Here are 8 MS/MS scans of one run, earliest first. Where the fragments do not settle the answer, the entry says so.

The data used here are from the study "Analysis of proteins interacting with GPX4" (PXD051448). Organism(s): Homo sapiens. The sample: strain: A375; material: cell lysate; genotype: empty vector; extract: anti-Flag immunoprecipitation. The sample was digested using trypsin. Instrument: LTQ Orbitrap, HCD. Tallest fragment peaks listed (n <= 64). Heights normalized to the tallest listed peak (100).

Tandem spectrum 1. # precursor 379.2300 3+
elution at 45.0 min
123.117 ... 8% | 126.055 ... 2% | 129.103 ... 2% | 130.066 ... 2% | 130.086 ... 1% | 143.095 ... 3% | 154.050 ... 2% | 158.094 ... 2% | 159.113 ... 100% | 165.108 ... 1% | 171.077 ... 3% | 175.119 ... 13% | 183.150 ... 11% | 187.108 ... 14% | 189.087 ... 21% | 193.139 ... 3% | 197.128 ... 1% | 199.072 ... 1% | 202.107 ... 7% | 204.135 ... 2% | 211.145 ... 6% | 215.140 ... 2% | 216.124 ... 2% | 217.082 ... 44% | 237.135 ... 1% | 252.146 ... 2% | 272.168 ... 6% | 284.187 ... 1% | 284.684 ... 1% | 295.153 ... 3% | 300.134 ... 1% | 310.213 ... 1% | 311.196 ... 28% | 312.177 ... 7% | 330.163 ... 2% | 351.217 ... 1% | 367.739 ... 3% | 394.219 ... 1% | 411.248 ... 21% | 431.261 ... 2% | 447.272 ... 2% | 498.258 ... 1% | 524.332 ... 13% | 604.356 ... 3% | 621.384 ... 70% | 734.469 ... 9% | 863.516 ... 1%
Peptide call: ARLSSPVLHR - 60%; something unlisted - 40%
Assigned peaks:
123.117 ... 8% <unassigned> | 126.055 ... 2% <unassigned> | 129.103 ... 2% <unassigned> | 130.066 ... 2% <unassigned> | 130.086 ... 1% <unassigned> | 143.095 ... 3% <unassigned> | 154.050 ... 2% <unassigned> | 158.094 ... 2% <y1-17> | 159.113 ... 100% <unassigned> | 165.108 ... 1% <unassigned> | 171.077 ... 3% <unassigned> | 175.119 ... 13% <y1> | 183.150 ... 11% <unassigned> | 187.108 ... 14% <unassigned> | 189.087 ... 21% <unassigned> | 193.139 ... 3% <unassigned> | 197.128 ... 1% <unassigned> | 199.072 ... 1% <unassigned> | 202.107 ... 7% <unassigned> | 204.135 ... 2% <unassigned> | 211.145 ... 6% <unassigned> | 215.140 ... 2% <unassigned> | 216.124 ... 2% <unassigned> | 217.082 ... 44% <unassigned> | 237.135 ... 1% <unassigned> | 252.146 ... 2% <unassigned> | 272.168 ... 6% <unassigned> | 284.187 ... 1% <unassigned> | 284.684 ... 1% <unassigned> | 295.153 ... 3% <y2-17> | 300.134 ... 1% <unassigned> | 310.213 ... 1% <int. PVL> | 311.196 ... 28% <y5^2> | 312.177 ... 7% <y2> | 330.163 ... 2% <unassigned> | 351.217 ... 1% <unassigned> | 367.739 ... 3% <unassigned> | 394.219 ... 1% <unassigned> | 411.248 ... 21% <unassigned> | 431.261 ... 2% <unassigned> | 447.272 ... 2% <int. PVLH> | 498.258 ... 1% <unassigned> | 524.332 ... 13% <y4> | 604.356 ... 3% <y5-17> | 621.384 ... 70% <y5> | 734.469 ... 9% <unassigned> | 863.516 ... 1% <unassigned>

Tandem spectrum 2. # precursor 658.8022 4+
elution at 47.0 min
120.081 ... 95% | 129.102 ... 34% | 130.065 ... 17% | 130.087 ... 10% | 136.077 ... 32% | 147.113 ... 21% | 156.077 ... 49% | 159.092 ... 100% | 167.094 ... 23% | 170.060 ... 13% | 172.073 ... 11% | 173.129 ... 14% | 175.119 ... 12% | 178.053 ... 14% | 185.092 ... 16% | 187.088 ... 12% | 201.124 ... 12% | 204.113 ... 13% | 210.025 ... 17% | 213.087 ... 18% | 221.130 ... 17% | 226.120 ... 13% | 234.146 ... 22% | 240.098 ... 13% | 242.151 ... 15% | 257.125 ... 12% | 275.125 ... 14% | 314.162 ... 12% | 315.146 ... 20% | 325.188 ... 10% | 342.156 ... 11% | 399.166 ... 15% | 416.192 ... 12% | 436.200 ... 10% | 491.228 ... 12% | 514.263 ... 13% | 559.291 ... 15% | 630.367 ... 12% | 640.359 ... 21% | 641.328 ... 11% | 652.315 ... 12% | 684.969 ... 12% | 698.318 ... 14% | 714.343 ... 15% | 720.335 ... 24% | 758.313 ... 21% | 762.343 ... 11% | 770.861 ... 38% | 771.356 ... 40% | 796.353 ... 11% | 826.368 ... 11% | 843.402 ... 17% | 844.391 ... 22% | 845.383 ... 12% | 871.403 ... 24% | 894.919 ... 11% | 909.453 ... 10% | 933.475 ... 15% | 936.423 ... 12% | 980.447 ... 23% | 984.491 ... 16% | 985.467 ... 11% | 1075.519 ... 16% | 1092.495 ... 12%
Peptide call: ETWQQGNTFTC(cam)SVLHEGLHNHH - 90%
Formula: C113H162N36O36S
Assigned peaks:
120.081 ... 95% <Imm-F> | 129.102 ... 34% <unassigned> | 130.065 ... 17% <unassigned> | 130.087 ... 10% <unassigned> | 136.077 ... 32% <unassigned> | 147.113 ... 21% <unassigned> | 156.077 ... 49% <y1> | 159.092 ... 100% <Imm-W> | 167.094 ... 23% <unassigned> | 170.060 ... 13% <unassigned> | 172.073 ... 11% <unassigned> | 173.129 ... 14% <unassigned> | 175.119 ... 12% <unassigned> | 178.053 ... 14% <unassigned> | 185.092 ... 16% <unassigned> | 187.088 ... 12% <unassigned> | 201.124 ... 12% <unassigned> | 204.113 ... 13% <unassigned> | 210.025 ... 17% <unassigned> | 213.087 ... 18% <b2-18> | 221.130 ... 17% <unassigned> | 226.120 ... 13% <unassigned> | 234.146 ... 22% <unassigned> | 240.098 ... 13% <unassigned> | 242.151 ... 15% <unassigned> | 257.125 ... 12% <unassigned> | 275.125 ... 14% <y2-18> | 314.162 ... 12% <unassigned> | 315.146 ... 20% <unassigned> | 325.188 ... 10% <unassigned> | 342.156 ... 11% <unassigned> | 399.166 ... 15% <b3-18> | 416.192 ... 12% <int. TWQ> | 436.200 ... 10% <unassigned> | 491.228 ... 12% <unassigned> | 514.263 ... 13% <unassigned> | 559.291 ... 15% <unassigned> | 630.367 ... 12% <unassigned> | 640.359 ... 21% <unassigned> | 641.328 ... 11% <unassigned> | 652.315 ... 12% <unassigned> | 684.969 ... 12% <unassigned> | 698.318 ... 14% <unassigned> | 714.343 ... 15% <y6> | 720.335 ... 24% <y12^2> | 758.313 ... 21% <unassigned> | 762.343 ... 11% <y13-17^2> | 770.861 ... 38% <y13^2> | 771.356 ... 40% <y13^2 iso1> | 796.353 ... 11% <unassigned> | 826.368 ... 11% <b21^3> | 843.402 ... 17% <unassigned> | 844.391 ... 22% <y14^2> | 845.383 ... 12% <unassigned> | 871.403 ... 24% <unassigned> | 894.919 ... 11% <y15^2> | 909.453 ... 10% <unassigned> | 933.475 ... 15% <unassigned> | 936.423 ... 12% <unassigned> | 980.447 ... 23% <y8> | 984.491 ... 16% <unassigned> | 985.467 ... 11% <unassigned> | 1075.519 ... 16% <y9-18> | 1092.495 ... 12% <unassigned>

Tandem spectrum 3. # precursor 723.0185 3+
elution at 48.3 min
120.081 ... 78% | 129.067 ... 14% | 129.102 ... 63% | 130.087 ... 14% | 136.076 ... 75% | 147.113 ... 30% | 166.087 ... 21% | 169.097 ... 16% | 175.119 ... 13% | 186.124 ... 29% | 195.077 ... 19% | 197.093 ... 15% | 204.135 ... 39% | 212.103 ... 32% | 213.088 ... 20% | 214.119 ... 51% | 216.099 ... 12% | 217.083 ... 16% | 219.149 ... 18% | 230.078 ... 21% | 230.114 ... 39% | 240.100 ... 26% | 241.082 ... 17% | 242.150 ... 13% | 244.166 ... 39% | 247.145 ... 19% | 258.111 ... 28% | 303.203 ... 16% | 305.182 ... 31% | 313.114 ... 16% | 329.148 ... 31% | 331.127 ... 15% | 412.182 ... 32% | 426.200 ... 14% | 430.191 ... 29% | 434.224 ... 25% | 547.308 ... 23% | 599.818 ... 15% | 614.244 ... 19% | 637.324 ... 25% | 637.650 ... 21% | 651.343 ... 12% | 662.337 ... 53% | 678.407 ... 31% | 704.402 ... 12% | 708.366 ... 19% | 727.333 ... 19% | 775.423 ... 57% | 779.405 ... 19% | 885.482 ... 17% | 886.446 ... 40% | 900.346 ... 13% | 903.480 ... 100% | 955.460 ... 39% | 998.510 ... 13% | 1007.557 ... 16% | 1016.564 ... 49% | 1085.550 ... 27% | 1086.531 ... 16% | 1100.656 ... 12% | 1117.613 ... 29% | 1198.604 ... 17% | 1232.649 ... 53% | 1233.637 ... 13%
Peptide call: unknown

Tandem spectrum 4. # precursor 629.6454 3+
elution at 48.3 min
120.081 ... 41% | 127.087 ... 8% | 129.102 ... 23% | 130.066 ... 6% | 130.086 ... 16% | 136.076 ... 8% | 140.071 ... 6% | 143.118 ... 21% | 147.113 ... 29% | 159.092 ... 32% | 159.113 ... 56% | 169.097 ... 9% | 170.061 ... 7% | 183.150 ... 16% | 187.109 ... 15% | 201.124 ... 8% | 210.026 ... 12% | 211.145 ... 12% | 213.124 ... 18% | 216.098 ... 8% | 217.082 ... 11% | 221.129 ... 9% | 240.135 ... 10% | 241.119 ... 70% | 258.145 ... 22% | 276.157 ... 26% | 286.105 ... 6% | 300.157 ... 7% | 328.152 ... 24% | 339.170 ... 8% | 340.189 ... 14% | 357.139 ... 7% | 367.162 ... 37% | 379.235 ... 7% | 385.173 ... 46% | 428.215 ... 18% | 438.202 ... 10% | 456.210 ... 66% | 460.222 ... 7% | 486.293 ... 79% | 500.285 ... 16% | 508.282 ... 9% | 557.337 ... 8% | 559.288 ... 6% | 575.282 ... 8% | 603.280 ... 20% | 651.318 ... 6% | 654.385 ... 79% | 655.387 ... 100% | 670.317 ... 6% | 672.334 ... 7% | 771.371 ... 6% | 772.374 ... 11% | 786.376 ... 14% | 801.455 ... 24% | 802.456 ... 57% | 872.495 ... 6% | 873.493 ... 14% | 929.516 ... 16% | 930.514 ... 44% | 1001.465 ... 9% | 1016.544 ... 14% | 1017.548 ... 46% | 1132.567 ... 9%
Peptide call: VTC(cam)VVVDISQND(cam)PEVR - 40%; something unlisted - 60%
Assigned peaks:
120.081 ... 41% <unassigned> | 127.087 ... 8% <unassigned> | 129.102 ... 23% <unassigned> | 130.066 ... 6% <unassigned> | 130.086 ... 16% <unassigned> | 136.076 ... 8% <unassigned> | 140.071 ... 6% <unassigned> | 143.118 ... 21% <unassigned> | 147.113 ... 29% <unassigned> | 159.092 ... 32% <unassigned> | 159.113 ... 56% <unassigned> | 169.097 ... 9% <unassigned> | 170.061 ... 7% <unassigned> | 183.150 ... 16% <unassigned> | 187.109 ... 15% <unassigned> | 201.124 ... 8% <b2> | 210.026 ... 12% <unassigned> | 211.145 ... 12% <unassigned> | 213.124 ... 18% <unassigned> | 216.098 ... 8% <unassigned> | 217.082 ... 11% <unassigned> | 221.129 ... 9% <unassigned> | 240.135 ... 10% <unassigned> | 241.119 ... 70% <unassigned> | 258.145 ... 22% <unassigned> | 276.157 ... 26% <unassigned> | 286.105 ... 6% <unassigned> | 300.157 ... 7% <unassigned> | 328.152 ... 24% <y5-17^2> | 339.170 ... 8% <unassigned> | 340.189 ... 14% <unassigned> | 357.139 ... 7% <unassigned> | 367.162 ... 37% <unassigned> | 379.235 ... 7% <unassigned> | 385.173 ... 46% <y6-17^2> | 428.215 ... 18% <unassigned> | 438.202 ... 10% <unassigned> | 456.210 ... 66% <unassigned> | 460.222 ... 7% <b4> | 486.293 ... 79% <unassigned> | 500.285 ... 16% <y4> | 508.282 ... 9% <unassigned> | 557.337 ... 8% <unassigned> | 559.288 ... 6% <b5> | 575.282 ... 8% <unassigned> | 603.280 ... 20% <unassigned> | 651.318 ... 6% <unassigned> | 654.385 ... 79% <unassigned> | 655.387 ... 100% <unassigned> | 670.317 ... 6% <unassigned> | 672.334 ... 7% <y5> | 771.371 ... 6% <unassigned> | 772.374 ... 11% <unassigned> | 786.376 ... 14% <y6> | 801.455 ... 24% <unassigned> | 802.456 ... 57% <unassigned> | 872.495 ... 6% <unassigned> | 873.493 ... 14% <unassigned> | 929.516 ... 16% <unassigned> | 930.514 ... 44% <unassigned> | 1001.465 ... 9% <y8> | 1016.544 ... 14% <unassigned> | 1017.548 ... 46% <unassigned> | 1132.567 ... 9% <unassigned>

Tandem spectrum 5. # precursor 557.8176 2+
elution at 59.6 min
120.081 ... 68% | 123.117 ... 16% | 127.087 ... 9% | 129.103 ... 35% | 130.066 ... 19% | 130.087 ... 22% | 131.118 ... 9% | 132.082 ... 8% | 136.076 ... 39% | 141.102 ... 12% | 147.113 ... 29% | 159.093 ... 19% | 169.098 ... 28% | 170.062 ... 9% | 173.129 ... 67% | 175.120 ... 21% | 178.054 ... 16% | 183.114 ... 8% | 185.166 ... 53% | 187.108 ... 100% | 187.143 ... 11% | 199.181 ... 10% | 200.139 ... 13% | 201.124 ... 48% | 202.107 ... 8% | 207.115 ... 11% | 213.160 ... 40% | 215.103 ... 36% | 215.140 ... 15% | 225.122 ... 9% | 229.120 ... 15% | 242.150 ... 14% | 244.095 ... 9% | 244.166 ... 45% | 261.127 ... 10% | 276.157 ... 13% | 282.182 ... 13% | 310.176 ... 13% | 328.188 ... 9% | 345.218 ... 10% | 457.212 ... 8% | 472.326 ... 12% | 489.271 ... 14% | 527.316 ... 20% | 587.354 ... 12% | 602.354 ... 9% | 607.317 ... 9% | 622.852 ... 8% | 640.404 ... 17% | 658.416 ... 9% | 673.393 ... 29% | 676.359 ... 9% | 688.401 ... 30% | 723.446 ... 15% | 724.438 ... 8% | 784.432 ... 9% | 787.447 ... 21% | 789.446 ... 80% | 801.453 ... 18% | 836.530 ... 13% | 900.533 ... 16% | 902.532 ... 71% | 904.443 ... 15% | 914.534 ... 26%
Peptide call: DVLM(ox)IS(-h2o)LTPK - 80%; DVLM(ox)ISLT(-h2o)PK - 5%
Assigned peaks for the leading candidate:
120.081 ... 68% <unassigned> | 123.117 ... 16% <unassigned> | 127.087 ... 9% <unassigned> | 129.103 ... 35% <y1-18> | 130.066 ... 19% <unassigned> | 130.087 ... 22% <y1-17> | 131.118 ... 9% <unassigned> | 132.082 ... 8% <unassigned> | 136.076 ... 39% <unassigned> | 141.102 ... 12% <unassigned> | 147.113 ... 29% <y1> | 159.093 ... 19% <unassigned> | 169.098 ... 28% <unassigned> | 170.062 ... 9% <unassigned> | 173.129 ... 67% <unassigned> | 175.120 ... 21% <unassigned> | 178.054 ... 16% <unassigned> | 183.114 ... 8% <unassigned> | 185.166 ... 53% <unassigned> | 187.108 ... 100% <a2> | 187.143 ... 11% <unassigned> | 199.181 ... 10% <unassigned> | 200.139 ... 13% <unassigned> | 201.124 ... 48% <unassigned> | 202.107 ... 8% <unassigned> | 207.115 ... 11% <unassigned> | 213.160 ... 40% <unassigned> | 215.103 ... 36% <b2> | 215.140 ... 15% <unassigned> | 225.122 ... 9% <unassigned> | 229.120 ... 15% <unassigned> | 242.150 ... 14% <unassigned> | 244.095 ... 9% <unassigned> | 244.166 ... 45% <y2> | 261.127 ... 10% <unassigned> | 276.157 ... 13% <unassigned> | 282.182 ... 13% <unassigned> | 310.176 ... 13% <b3-18> | 328.188 ... 9% <b3> | 345.218 ... 10% <y3> | 457.212 ... 8% <b4-18> | 472.326 ... 12% <unassigned> | 489.271 ... 14% <unassigned> | 527.316 ... 20% <y5> | 587.354 ... 12% <unassigned> | 602.354 ... 9% <unassigned> | 607.317 ... 9% <unassigned> | 622.852 ... 8% <unassigned> | 640.404 ... 17% <y6> | 658.416 ... 9% <unassigned> | 673.393 ... 29% <unassigned> | 676.359 ... 9% <unassigned> | 688.401 ... 30% <unassigned> | 723.446 ... 15% <y7-64> | 724.438 ... 8% <unassigned> | 784.432 ... 9% <unassigned> | 787.447 ... 21% <y7> | 789.446 ... 80% <unassigned> | 801.453 ... 18% <unassigned> | 836.530 ... 13% <y8-64> | 900.533 ... 16% <y8> | 902.532 ... 71% <unassigned> | 904.443 ... 15% <unassigned> | 914.534 ... 26% <unassigned>

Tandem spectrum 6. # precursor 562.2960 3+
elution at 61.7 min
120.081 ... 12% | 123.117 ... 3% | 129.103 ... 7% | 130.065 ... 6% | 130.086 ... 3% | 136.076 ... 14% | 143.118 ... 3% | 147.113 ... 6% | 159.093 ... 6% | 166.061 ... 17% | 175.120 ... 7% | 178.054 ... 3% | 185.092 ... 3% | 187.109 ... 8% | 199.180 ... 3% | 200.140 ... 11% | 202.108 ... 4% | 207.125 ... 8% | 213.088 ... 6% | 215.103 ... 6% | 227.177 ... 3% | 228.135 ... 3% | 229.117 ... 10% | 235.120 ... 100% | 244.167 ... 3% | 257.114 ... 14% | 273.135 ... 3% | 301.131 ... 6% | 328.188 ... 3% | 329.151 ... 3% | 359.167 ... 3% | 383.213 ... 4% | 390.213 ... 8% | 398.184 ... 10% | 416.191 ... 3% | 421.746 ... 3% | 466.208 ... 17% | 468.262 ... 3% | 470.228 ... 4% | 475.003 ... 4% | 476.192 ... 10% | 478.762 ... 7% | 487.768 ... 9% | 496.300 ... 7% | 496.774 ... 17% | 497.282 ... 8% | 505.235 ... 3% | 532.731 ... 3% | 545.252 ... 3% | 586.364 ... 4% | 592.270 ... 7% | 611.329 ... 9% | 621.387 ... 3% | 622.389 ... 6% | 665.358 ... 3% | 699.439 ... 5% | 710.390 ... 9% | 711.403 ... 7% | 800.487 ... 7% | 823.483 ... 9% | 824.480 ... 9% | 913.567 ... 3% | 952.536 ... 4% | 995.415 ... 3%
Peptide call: (+26)-TEVNYTQLVDLHAR - 85%; something unlisted - 15%
From protein: Phospholipid hydroperoxide glutathione peroxidase GPX4 (GPX4, P36969)
Assigned peaks:
120.081 ... 12% <unassigned> | 123.117 ... 3% <unassigned> | 129.103 ... 7% <unassigned> | 130.065 ... 6% <unassigned> | 130.086 ... 3% <unassigned> | 136.076 ... 14% <Imm-Y> | 143.118 ... 3% <unassigned> | 147.113 ... 6% <unassigned> | 159.093 ... 6% <unassigned> | 166.061 ... 17% <unassigned> | 175.120 ... 7% <y1> | 178.054 ... 3% <unassigned> | 185.092 ... 3% <unassigned> | 187.109 ... 8% <unassigned> | 199.180 ... 3% <unassigned> | 200.140 ... 11% <unassigned> | 202.108 ... 4% <unassigned> | 207.125 ... 8% <unassigned> | 213.088 ... 6% <unassigned> | 215.103 ... 6% <unassigned> | 227.177 ... 3% <unassigned> | 228.135 ... 3% <unassigned> | 229.117 ... 10% <a2> | 235.120 ... 100% <unassigned> | 244.167 ... 3% <unassigned> | 257.114 ... 14% <b2> | 273.135 ... 3% <unassigned> | 301.131 ... 6% <unassigned> | 328.188 ... 3% <a3> | 329.151 ... 3% <unassigned> | 359.167 ... 3% <unassigned> | 383.213 ... 4% <y3> | 390.213 ... 8% <unassigned> | 398.184 ... 10% <unassigned> | 416.191 ... 3% <unassigned> | 421.746 ... 3% <unassigned> | 466.208 ... 17% <unassigned> | 468.262 ... 3% <unassigned> | 470.228 ... 4% <b4> | 475.003 ... 4% <unassigned> | 476.192 ... 10% <unassigned> | 478.762 ... 7% <unassigned> | 487.768 ... 9% <unassigned> | 496.300 ... 7% <y4> | 496.774 ... 17% <unassigned> | 497.282 ... 8% <unassigned> | 505.235 ... 3% <unassigned> | 532.731 ... 3% <unassigned> | 545.252 ... 3% <unassigned> | 586.364 ... 4% <unassigned> | 592.270 ... 7% <unassigned> | 611.329 ... 9% <y5> | 621.387 ... 3% <unassigned> | 622.389 ... 6% <unassigned> | 665.358 ... 3% <y11^2> | 699.439 ... 5% <unassigned> | 710.390 ... 9% <y6> | 711.403 ... 7% <unassigned> | 800.487 ... 7% <unassigned> | 823.483 ... 9% <y7> | 824.480 ... 9% <y7 iso1> | 913.567 ... 3% <unassigned> | 952.536 ... 4% <unassigned> | 995.415 ... 3% <unassigned>

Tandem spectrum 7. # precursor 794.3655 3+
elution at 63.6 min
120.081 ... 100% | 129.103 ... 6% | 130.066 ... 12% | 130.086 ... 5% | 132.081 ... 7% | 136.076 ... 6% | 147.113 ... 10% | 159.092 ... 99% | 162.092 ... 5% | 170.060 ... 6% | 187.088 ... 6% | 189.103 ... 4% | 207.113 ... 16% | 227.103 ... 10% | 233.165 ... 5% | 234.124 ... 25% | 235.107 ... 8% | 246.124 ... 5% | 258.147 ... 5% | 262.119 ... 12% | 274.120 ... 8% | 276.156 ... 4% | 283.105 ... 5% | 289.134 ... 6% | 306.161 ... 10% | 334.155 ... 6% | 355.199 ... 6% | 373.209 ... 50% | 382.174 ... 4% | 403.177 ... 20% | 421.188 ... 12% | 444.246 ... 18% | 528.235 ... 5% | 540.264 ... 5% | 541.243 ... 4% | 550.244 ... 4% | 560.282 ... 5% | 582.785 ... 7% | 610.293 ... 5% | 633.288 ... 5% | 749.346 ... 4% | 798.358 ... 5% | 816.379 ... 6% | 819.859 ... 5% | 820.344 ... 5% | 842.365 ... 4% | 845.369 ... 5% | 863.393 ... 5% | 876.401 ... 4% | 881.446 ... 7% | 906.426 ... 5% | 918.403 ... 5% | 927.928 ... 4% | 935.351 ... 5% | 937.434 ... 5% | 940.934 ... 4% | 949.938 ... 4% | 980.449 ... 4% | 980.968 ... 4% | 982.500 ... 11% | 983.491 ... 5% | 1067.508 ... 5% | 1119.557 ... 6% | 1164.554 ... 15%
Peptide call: FSWFIDDVEVHTAQTHAPEK plus an aluminium ion in place of three protons (+23.958 Da), site not determined - 90%
Assigned peaks:
120.081 ... 100% <Imm-F> | 129.103 ... 6% <y1-18> | 130.066 ... 12% <unassigned> | 130.086 ... 5% <y1-17> | 132.081 ... 7% <unassigned> | 136.076 ... 6% <unassigned> | 147.113 ... 10% <y1> | 159.092 ... 99% <Imm-W> | 162.092 ... 5% <unassigned> | 170.060 ... 6% <unassigned> | 187.088 ... 6% <unassigned> | 189.103 ... 4% <unassigned> | 207.113 ... 16% <a2> | 227.103 ... 10% <int. PE> | 233.165 ... 5% <unassigned> | 234.124 ... 25% <unassigned> | 235.107 ... 8% <b2> | 246.124 ... 5% <int. SW-28> | 258.147 ... 5% <y2-18> | 262.119 ... 12% <unassigned> | 274.120 ... 8% <int. SW> | 276.156 ... 4% <y2> | 283.105 ... 5% <unassigned> | 289.134 ... 6% <unassigned> | 306.161 ... 10% <int. WF-28> | 334.155 ... 6% <int. WF> | 355.199 ... 6% <y3-18> | 373.209 ... 50% <y3> | 382.174 ... 4% <unassigned> | 403.177 ... 20% <b3-18> | 421.188 ... 12% <b3> | 444.246 ... 18% <y4> | 528.235 ... 5% <unassigned> | 540.264 ... 5% <unassigned> | 541.243 ... 4% <unassigned> | 550.244 ... 4% <b4-18> | 560.282 ... 5% <y10^2> | 582.785 ... 7% <unassigned> | 610.293 ... 5% <unassigned> | 633.288 ... 5% <unassigned> | 749.346 ... 4% <unassigned> | 798.358 ... 5% <unassigned> | 816.379 ... 6% <unassigned> | 819.859 ... 5% <unassigned> | 820.344 ... 5% <unassigned> | 842.365 ... 4% <y15-17^2> | 845.369 ... 5% <unassigned> | 863.393 ... 5% <unassigned> | 876.401 ... 4% <unassigned> | 881.446 ... 7% <y8> | 906.426 ... 5% <unassigned> | 918.403 ... 5% <unassigned> | 927.928 ... 4% <unassigned> | 935.351 ... 5% <b7> | 937.434 ... 5% <unassigned> | 940.934 ... 4% <unassigned> | 949.938 ... 4% <unassigned> | 980.449 ... 4% <unassigned> | 980.968 ... 4% <unassigned> | 982.500 ... 11% <y9> | 983.491 ... 5% <unassigned> | 1067.508 ... 5% <unassigned> | 1119.557 ... 6% <y10> | 1164.554 ... 15% <unassigned>

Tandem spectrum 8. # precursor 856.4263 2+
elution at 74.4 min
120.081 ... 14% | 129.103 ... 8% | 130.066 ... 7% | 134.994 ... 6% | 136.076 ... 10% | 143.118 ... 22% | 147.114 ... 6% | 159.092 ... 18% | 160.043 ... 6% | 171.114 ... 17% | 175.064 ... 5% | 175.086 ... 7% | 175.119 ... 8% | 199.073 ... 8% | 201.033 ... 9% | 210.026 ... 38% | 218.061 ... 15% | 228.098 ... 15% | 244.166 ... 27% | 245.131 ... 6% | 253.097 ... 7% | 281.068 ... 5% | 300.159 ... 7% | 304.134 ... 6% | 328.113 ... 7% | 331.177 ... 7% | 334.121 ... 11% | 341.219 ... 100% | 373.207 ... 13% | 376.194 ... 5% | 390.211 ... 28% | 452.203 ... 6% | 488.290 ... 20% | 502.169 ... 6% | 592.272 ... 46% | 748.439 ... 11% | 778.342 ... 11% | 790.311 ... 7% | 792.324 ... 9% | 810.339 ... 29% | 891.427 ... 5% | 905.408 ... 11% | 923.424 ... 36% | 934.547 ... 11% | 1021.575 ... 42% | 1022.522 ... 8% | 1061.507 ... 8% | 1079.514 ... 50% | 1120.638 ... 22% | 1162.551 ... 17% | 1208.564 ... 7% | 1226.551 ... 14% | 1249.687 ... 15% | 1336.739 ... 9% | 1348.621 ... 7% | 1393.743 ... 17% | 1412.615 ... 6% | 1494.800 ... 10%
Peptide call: GC(cam)TGSEVSSVFIFPPK - 99%
Formula: C77H118N18O24S
Assigned peaks:
120.081 ... 14% <Imm-F> | 129.103 ... 8% <y1-18> | 130.066 ... 7% <unassigned> | 134.994 ... 6% <unassigned> | 136.076 ... 10% <unassigned> | 143.118 ... 22% <unassigned> | 147.114 ... 6% <y1> | 159.092 ... 18% <unassigned> | 160.043 ... 6% <unassigned> | 171.114 ... 17% <unassigned> | 175.064 ... 5% <unassigned> | 175.086 ... 7% <unassigned> | 175.119 ... 8% <unassigned> | 199.073 ... 8% <unassigned> | 201.033 ... 9% <unassigned> | 210.026 ... 38% <unassigned> | 218.061 ... 15% <b2> | 228.098 ... 15% <unassigned> | 244.166 ... 27% <y2> | 245.131 ... 6% <unassigned> | 253.097 ... 7% <unassigned> | 281.068 ... 5% <unassigned> | 300.159 ... 7% <unassigned> | 304.134 ... 6% <unassigned> | 328.113 ... 7% <unassigned> | 331.177 ... 7% <unassigned> | 334.121 ... 11% <unassigned> | 341.219 ... 100% <y3> | 373.207 ... 13% <unassigned> | 376.194 ... 5% <unassigned> | 390.211 ... 28% <unassigned> | 452.203 ... 6% <unassigned> | 488.290 ... 20% <y4> | 502.169 ... 6% <unassigned> | 592.272 ... 46% <unassigned> | 748.439 ... 11% <y6> | 778.342 ... 11% <unassigned> | 790.311 ... 7% <unassigned> | 792.324 ... 9% <unassigned> | 810.339 ... 29% <unassigned> | 891.427 ... 5% <unassigned> | 905.408 ... 11% <unassigned> | 923.424 ... 36% <unassigned> | 934.547 ... 11% <y8> | 1021.575 ... 42% <y9> | 1022.522 ... 8% <unassigned> | 1061.507 ... 8% <unassigned> | 1079.514 ... 50% <unassigned> | 1120.638 ... 22% <y10> | 1162.551 ... 17% <unassigned> | 1208.564 ... 7% <unassigned> | 1226.551 ... 14% <unassigned> | 1249.687 ... 15% <y11> | 1336.739 ... 9% <y12> | 1348.621 ... 7% <unassigned> | 1393.743 ... 17% <y13> | 1412.615 ... 6% <unassigned> | 1494.800 ... 10% <y14>